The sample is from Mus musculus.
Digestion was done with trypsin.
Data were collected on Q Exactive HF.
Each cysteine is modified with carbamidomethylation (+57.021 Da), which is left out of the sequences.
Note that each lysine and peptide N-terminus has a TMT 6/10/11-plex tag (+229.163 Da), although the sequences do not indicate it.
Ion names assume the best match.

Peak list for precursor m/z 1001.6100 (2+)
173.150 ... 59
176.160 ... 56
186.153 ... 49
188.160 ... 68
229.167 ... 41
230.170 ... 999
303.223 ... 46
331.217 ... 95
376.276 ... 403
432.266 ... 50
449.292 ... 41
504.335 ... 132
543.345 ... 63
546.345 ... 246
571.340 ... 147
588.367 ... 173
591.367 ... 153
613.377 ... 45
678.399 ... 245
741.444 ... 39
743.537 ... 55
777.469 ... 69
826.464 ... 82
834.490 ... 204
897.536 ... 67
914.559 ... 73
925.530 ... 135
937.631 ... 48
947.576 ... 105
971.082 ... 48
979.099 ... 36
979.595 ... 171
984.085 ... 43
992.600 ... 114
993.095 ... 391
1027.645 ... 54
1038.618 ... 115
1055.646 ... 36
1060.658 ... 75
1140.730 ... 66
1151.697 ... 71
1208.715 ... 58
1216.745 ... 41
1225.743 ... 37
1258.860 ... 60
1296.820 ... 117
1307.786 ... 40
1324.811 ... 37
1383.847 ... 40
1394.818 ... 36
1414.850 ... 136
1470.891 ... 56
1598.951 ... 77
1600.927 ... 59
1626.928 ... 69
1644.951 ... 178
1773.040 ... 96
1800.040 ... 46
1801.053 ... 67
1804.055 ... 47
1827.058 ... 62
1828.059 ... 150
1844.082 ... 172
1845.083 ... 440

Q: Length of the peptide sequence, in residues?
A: It has 15 residues.

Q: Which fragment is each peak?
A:
- 376.276: y1 +K
- 504.335: y2 +Q
- 591.367: y3 +S
- 678.399: y4 +S
- 777.469: y5 +V
- 834.490: y6 +G
- 947.576: y7 +L
- 1060.658: y8 +L
- 1216.745: y10 +GV
- 1414.850: y12 +PT
- 331.217: b1 +T
- 432.266: b2 +T
- 588.367: b3 +R
- 1055.646: b8
- 1225.743: b10 +LG
- 613.377: b10^2+
- 1324.811: b11 +V
- 1626.928: b14 +SSQ
- 571.340: b3-NH3
- 826.464: b6-NH3
- 925.530: b7-NH3
- 1038.618: b8-NH3
- 1151.697: b9-NH3
- 1208.715: b10-NH3
- 1307.786: b11-NH3
- 1394.818: b12-NH3
- 303.223: a1
- 1027.645: a8
- 1296.820: a11
- 1598.951: a14
- 992.600: parent-H2O^2+
- 993.095: parent-NH3^2+
- 230.170: cleaved tag

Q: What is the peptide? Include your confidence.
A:
1. TTRPTGVLLGVSSQK (prob. 99%)